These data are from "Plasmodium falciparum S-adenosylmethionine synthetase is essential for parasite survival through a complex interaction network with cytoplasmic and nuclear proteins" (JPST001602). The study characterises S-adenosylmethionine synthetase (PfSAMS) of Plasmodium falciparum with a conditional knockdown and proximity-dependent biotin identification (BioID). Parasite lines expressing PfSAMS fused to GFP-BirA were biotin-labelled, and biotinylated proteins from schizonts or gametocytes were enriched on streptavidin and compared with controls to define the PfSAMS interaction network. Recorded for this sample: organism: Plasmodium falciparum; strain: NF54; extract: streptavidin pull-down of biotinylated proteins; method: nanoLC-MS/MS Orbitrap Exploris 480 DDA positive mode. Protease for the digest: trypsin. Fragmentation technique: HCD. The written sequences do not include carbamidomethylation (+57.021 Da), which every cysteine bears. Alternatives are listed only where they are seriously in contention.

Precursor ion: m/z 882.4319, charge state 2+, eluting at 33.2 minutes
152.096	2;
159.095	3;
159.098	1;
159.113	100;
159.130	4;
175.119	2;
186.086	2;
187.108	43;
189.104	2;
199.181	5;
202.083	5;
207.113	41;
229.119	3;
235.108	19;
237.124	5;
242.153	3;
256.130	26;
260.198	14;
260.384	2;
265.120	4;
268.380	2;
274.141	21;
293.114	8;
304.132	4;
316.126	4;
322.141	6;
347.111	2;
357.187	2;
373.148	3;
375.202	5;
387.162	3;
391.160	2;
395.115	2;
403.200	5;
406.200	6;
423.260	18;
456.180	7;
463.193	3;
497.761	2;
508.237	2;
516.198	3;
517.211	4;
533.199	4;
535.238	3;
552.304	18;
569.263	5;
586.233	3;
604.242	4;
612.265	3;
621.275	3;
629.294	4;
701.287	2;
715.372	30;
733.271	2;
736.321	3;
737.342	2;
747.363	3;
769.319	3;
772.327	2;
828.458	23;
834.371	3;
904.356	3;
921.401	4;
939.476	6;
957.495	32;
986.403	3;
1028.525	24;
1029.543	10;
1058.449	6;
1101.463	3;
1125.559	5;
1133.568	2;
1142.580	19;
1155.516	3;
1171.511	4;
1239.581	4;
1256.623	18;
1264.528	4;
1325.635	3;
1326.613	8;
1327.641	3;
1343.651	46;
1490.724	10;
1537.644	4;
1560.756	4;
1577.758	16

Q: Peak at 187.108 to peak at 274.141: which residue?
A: The spacing comes out at 87.033. That corresponds to serine (S), residue mass 87.032.

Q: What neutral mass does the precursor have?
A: Subtract 1.00728 from the m/z and multiply the result by 2: 1762.849 Da.

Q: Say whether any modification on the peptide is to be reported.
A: The answer is no.

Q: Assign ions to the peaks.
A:
y(2) +IK 260.198
y(3) +Y 423.260
y(4) +E 552.304
y(5) +Y 715.372
y(6) +L 828.458
y(7) +E 957.495
y(8) +A 1028.525
y(9) +N 1142.580
y(10) +N 1256.623
y(11) +S 1343.651
y(12) +F 1490.724
y(13) +S 1577.758
b(2) +SV 187.108
b(3) +S 274.141
b(5) +FS 508.237
b(7) +NN 736.321
y(7)-H2O 939.476
y(9)-NH3 1125.559
y(10)-NH3 1239.581
y(11)-H2O 1325.635
y(11)-NH3 1326.613
y(12)-NH3 2+ 737.342
b(3)-H2O 256.130
b(4)-H2O 403.200
a(2) 159.113
int(NA) 186.086
int(SN) 202.083
int(SF-CO) 207.113
int(SF) 235.108
int(YE-CO) 265.120
int(YE) 293.114
int(SFS-H2O) 304.132
int(SNN) 316.126
int(SFS) 322.141
int(SNNA) 387.162
int(ELY) 406.200
int(YEY) 456.180
int(FSNN) 463.193
int(ELYE) 535.238
int(LYEY) 569.263

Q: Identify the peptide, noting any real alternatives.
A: SVSFSNNAELYEYIK
How sure: high, 99%

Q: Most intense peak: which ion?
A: m/z 159.113, ion a(2), the first 2 residues (SV), charge 1+, minus CO.

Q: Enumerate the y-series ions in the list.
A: y2, y3, y4, y5, y6, y7, y8, y9, y10, y11, y12 and y13.

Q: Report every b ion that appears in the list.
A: b2, b3, b5 and b7.